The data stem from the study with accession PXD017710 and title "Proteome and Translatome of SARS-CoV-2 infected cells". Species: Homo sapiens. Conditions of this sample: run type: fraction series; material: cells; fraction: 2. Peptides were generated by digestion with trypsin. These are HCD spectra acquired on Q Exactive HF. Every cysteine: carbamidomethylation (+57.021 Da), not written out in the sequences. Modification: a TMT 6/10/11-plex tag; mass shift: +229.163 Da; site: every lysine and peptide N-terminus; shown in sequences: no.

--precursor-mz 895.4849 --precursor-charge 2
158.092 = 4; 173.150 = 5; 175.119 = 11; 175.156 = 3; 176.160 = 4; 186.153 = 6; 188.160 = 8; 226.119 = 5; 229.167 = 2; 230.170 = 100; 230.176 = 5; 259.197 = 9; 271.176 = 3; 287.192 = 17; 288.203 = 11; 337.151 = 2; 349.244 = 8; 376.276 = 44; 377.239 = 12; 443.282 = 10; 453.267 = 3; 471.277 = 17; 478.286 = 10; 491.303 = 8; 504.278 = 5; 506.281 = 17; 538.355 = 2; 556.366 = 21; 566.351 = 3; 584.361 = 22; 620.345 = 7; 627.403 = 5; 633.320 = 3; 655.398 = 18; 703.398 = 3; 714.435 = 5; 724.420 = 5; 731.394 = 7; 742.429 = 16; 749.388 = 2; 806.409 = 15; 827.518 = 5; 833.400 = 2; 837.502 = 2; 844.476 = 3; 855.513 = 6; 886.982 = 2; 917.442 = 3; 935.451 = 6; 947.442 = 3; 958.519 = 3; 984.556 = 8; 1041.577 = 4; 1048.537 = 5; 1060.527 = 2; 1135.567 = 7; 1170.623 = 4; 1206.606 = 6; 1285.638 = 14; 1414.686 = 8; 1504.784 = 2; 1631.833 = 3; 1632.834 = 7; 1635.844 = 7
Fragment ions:
y1 376.276
y2 491.303
y3 620.345
y4 749.388
y5 806.409
y6 935.451
y7 1048.537
y8 1135.567
y9 1206.606
b1 287.192
b3 471.277
b4 584.361
b5 655.398
b6 742.429
b7 855.513
b8 984.556
b9 1041.577
b10 1170.623
b12 1414.686
y6-H2O 917.442
b3-H2O 453.267
b4-H2O 566.351
b6-H2O 724.420
b7-H2O 837.502
a1 259.197
a3 443.282
a4 556.366
a5 627.403
a6 714.435
a7 827.518
whole tag 230.170
Sequence: GPSLASLEGEEDK
Confidence: firm
Not ruled out: -
Chemical formula: C71[13C]8H130N16[15N]2O28
Cleavages seen: 11 of 12
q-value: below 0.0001
From protein: A-kinase anchor protein 1, mitochondrial (AKAP1, Q92667)
Protein positions: 233-245
Organism: Homo sapiens
Order taken from the database: P2-S3
Further peaks fit a co-eluting peptide: FEPQINAEESEIR/2 at m/z 895.96, with y1 175.119, y2 288.203, y4 504.278, b2 506.281, y5 633.320, b4 731.394, y7 833.400, b5 844.476, y8 947.442, b6 958.519, y9 1060.527, y11 1285.638